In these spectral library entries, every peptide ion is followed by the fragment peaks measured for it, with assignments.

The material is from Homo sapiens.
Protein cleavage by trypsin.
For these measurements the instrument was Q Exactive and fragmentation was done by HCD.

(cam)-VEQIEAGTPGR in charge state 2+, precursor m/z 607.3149
120.081: 3;
129.103: 100 <a_1>;
129.111: 2;
129.117: 2;
130.087: 6;
136.076: 8;
141.102: 2;
147.113: 7;
158.093: 2 <y_1-NH3>;
167.056: 3;
167.093: 3;
175.119: 9 <y_1>;
197.129: 2;
201.124: 12;
213.124: 2;
214.155: 3;
221.084: 2;
225.043: 5;
229.119: 4;
239.095: 5;
239.116: 2;
241.119: 2;
250.119: 3;
258.146: 18 <a_2>;
286.140: 13 <b_2>;
288.203: 6;
299.063: 3;
303.168: 2;
312.167: 3 <y_3-NH3>;
329.194: 7 <y_3>;
369.178: 3;
414.199: 8 <b_3>;
487.264: 4 <y_5>;
558.301: 7 <y_6>;
687.344: 8 <y_7>;
800.428: 6 <y_8>;
807.337: 2;
911.464: 2 <y_9-NH3>;
928.486: 8 <y_9>;
1057.527: 3 <y_10>
Posterior probability: 0.85